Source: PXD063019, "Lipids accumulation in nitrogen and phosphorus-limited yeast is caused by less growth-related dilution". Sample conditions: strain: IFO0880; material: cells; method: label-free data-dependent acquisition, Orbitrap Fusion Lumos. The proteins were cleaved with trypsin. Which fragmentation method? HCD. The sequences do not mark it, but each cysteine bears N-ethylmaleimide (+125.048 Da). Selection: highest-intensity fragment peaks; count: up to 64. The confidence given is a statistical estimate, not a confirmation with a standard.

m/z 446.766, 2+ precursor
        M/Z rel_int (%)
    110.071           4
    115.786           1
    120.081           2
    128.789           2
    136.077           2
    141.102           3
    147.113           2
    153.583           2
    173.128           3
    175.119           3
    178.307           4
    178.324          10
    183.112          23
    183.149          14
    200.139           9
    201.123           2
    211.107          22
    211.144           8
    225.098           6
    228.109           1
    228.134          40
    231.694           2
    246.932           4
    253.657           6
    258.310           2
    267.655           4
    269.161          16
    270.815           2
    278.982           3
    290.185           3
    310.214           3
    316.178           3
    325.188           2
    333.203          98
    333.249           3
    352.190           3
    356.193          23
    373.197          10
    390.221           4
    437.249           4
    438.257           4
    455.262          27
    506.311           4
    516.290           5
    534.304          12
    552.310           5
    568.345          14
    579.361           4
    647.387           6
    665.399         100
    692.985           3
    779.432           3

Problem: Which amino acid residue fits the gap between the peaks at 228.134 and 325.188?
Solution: The gap is 97.054, which matches proline (P), residue mass 97.053.

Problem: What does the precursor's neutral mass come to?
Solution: 891.517 Da = 2 × (m/z − 1.00728).

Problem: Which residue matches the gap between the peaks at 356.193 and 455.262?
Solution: A gap of 99.069 fits valine (V), residue mass 99.068.

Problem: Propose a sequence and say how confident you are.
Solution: LNPLVSHL 99%

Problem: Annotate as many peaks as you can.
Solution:
110.071 → imm. H
183.149 → int. PL-CO
200.139 → a2
211.107 → b2-NH3
211.144 → int. PL
225.098 → int. SH
228.134 → b2
269.161 → y2
310.214 → int. PLV
325.188 → b3
333.203 → y6++
356.193 → y3
390.221 → y7++
437.249 → y4-H2O
438.257 → prec-NH3++
455.262 → y4
534.304 → int. PLVSH
568.345 → y5
647.387 → y6-H2O
665.399 → y6